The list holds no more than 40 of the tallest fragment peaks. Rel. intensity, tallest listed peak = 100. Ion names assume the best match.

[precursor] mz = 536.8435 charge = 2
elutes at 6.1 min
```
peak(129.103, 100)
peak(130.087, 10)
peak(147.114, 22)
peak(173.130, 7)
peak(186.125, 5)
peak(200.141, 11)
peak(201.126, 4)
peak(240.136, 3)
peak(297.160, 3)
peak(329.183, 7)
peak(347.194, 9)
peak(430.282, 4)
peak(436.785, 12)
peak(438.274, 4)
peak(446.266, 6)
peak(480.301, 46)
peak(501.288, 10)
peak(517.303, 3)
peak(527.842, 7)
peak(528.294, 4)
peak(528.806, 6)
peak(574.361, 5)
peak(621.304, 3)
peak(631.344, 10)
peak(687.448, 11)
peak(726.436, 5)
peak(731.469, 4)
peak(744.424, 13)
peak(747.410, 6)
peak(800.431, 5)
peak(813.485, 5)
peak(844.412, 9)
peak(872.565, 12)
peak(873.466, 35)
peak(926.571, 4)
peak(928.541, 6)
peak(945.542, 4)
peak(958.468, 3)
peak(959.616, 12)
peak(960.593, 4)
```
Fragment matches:
147.114 → y1
446.266 → y4
574.361 → y5
687.448 → y6
872.565 → y8
436.785 → y8++
480.301 → y9++
201.126 → b2
813.485 → b8
926.571 → b9
129.103 → y1-H2O
130.087 → y1-NH3
240.136 → b3-H2O
173.130 → a2
527.842 → prec-H2O++
Candidates, best first: {"ISGKIKEGIK": "99%"}
Chemical formula: C48H89N13O14
Monoisotopic mass: 1071.6652 Da
Matched intensity: 57%
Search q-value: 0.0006
Protein's organism: Acididesulfobacillus acetoxydans
Precursor neutral mass: 1071.672 Da
Probably co-isolated: AKELNAVAEK [z=2] - b2 200.141, b3 329.183, y3 347.194, y5 517.303, y6 631.344

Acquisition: Organism of origin: Acididesulfobacillus acetoxydans. Sample details: strain: DSM 29876; material: cells; medium: anoxic basal medium with glycerol and yeast extract; time: mid-exponential phase; treatment: sulfate as electron acceptor (20 mM sulfate). Digestion protease: trypsin. Spectra were recorded on Orbitrap Exploris 480 using HCD fragmentation.